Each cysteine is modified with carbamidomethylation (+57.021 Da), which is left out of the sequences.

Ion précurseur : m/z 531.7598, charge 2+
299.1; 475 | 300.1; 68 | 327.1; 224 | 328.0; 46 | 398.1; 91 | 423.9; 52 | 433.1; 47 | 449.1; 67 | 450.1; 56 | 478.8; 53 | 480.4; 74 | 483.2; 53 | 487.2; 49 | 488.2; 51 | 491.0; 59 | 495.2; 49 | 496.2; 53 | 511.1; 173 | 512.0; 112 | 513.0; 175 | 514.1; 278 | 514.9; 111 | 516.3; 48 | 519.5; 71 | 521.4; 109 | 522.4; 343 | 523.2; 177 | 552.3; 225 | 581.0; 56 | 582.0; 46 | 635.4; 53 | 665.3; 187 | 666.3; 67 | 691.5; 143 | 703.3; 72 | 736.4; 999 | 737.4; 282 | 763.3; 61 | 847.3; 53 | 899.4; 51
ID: YYAIFEEK
How sure: 95%
Next best: none close
PTMs: none
Bonds covered: 4 of 7
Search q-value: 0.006
Measured neutral mass: 1061.505 Da
Order not fixed by the main ion series: F5-K8
Interpreted peaks:
299.1,a2+
327.1,b2+
398.1,b3+
483.2,a4+
511.1,b4+
522.4,precursor-H2O++
552.3,y4+
665.3,y5+
666.3,y5+ M+1
736.4,y6+
737.4,y6+ M+1
899.4,y7+

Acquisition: Proteins were subjected to digestion with trypsin. Peptides were fragmented with CID. Fragment m/z values are accurate only to about 0.5.